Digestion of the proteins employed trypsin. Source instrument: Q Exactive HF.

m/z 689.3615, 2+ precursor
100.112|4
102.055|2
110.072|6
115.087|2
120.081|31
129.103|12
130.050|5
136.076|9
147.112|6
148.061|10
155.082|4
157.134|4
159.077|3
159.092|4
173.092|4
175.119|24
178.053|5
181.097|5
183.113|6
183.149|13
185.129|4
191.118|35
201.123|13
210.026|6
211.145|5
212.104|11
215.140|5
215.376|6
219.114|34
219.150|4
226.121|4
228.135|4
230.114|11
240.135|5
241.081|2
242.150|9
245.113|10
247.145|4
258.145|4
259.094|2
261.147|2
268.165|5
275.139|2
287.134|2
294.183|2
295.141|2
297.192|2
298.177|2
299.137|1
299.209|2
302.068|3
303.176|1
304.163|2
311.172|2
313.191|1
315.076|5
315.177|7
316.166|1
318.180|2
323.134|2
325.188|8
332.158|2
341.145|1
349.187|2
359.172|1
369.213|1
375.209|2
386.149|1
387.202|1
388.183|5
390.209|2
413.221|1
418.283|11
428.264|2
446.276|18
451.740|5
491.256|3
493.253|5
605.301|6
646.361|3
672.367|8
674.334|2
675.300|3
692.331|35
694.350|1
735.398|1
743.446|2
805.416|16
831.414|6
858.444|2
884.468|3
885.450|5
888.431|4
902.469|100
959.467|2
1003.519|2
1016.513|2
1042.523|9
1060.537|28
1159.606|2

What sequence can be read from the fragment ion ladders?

The precursor at m/z 689.3615 with charge 2+ has a neutral mass of 1376.708 Da.

From the C-terminus, the y series, with water plus one proton (19.018) as its origin:
y1 175.119: +156.101 = R
y2 303.176: +128.057 = Q
y3 390.209: +87.033 = S
y4 491.256: +101.047 = T
y5 605.301: +114.045 = N
y6 692.331: +87.030 = S
y7 805.416: +113.085 = L/I
y8 902.469: +97.053 = P
y9 1003.519: +101.050 = T
y10 1060.537: +57.018 = G
y11 1159.606: +99.069 = V
How far from the last y ion to MH+? 218.11 = a gap, perhaps A + F

b ions read from the N-terminal end; the starting point is a proton (1.007):
b2 219.114: +218.107 = a gap, perhaps A + F
b3 318.180: +99.066 = V

From these steps alone: [218.107]VGTPLSNTSQR. Leu and Ile weigh the same, so both are written L.

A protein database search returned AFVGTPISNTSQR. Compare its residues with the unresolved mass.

The gap of 218.107 is AF, calculated 218.106.
Its calculated mass is 1376.705 Da, and the precursor gives 1376.708.

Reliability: 99%
Peaks accounted for: {"120.081": "imm F", "159.077": "internal GT", "175.119": "y1", "183.113": "internal IS-H2O", "183.149": "internal PI-CO", "191.118": "a2", "201.123": "internal IS", "211.145": "internal PI", "219.114": "b2", "219.150": "internal FV-CO", "240.135": "internal VGT-H2O", "247.145": "internal FV", "258.145": "internal VGT", "298.177": "internal PIS", "303.176": "y2", "304.163": "internal FVG", "318.180": "b3", "369.213": "internal GTPI", "390.209": "y3", "451.740": "y8++", "491.256": "y4", "493.253": "y9-H2O++", "605.301": "y5", "675.300": "y6-NH3", "692.331": "y6", "805.416": "y7", "884.468": "y8-H2O", "885.450": "y8-NH3", "902.469": "y8", "1003.519": "y9", "1042.523": "y10-H2O", "1060.537": "y10", "1159.606": "y11"}